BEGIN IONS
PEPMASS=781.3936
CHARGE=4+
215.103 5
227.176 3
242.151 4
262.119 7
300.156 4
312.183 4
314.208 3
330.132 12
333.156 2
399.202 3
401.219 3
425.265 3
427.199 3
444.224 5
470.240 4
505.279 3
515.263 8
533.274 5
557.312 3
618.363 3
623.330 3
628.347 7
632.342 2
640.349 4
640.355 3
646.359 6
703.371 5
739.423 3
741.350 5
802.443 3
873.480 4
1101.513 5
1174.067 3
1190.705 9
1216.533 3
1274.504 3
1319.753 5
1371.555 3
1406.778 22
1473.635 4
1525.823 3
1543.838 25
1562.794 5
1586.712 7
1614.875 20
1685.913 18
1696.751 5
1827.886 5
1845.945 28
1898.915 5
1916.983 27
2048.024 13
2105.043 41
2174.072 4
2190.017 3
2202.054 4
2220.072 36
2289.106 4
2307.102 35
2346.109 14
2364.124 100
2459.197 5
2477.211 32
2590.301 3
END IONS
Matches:
* GGFASLLLGSN(deam)GMAC(cam)AAHSEGPVVVVPRPDR (confidence 0.95)
Elemental formula: C134H216N40O42S2
Calculated mass: 3121.5437 Da
Precursor error: +0.5 ppm
Bonds covered: 19 of 30
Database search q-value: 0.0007
Source protein: Universal stress protein (SRIMR7_28480, A0ABY3Z7H1)
Protein positions: 110-140
Organism: Streptomyces rimosus
Order not fixed by the main ion series: G1-F3, S5-L6, G21-V25, P27-R31
Interpreted peaks:
227.18	int LL
262.12	b3
314.21	int SLL
333.16	b4
505.28	a6
515.26	b6-H2O
533.27	b6
618.36	a7
623.33	y5-NH3
628.35	b7-H2O
640.36	y5
646.36	b7
739.42	y6
1190.71	y11
1319.75	y12
1406.78	y13
1525.82	y14-H2O
1543.84	y14
1614.88	y15
1685.91	y16
1845.95	y17
1916.98	y18
2048.02	y19
2105.04	y20
2202.05	y21-H2O
2220.07	y21
2289.11	y22-H2O
2307.10	y22
2346.11	y23-H2O
2364.12	y23
2459.20	y24-H2O
2477.21	y24
2590.30	y25

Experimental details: organism=Streptomyces rimosus subsp. rimosus. Sample details: material: cells. Proteolytic enzyme: trypsin. Acquisition instrument: Q Exactive HF. Charge deconvolution was applied to those fragments whose charge was readable.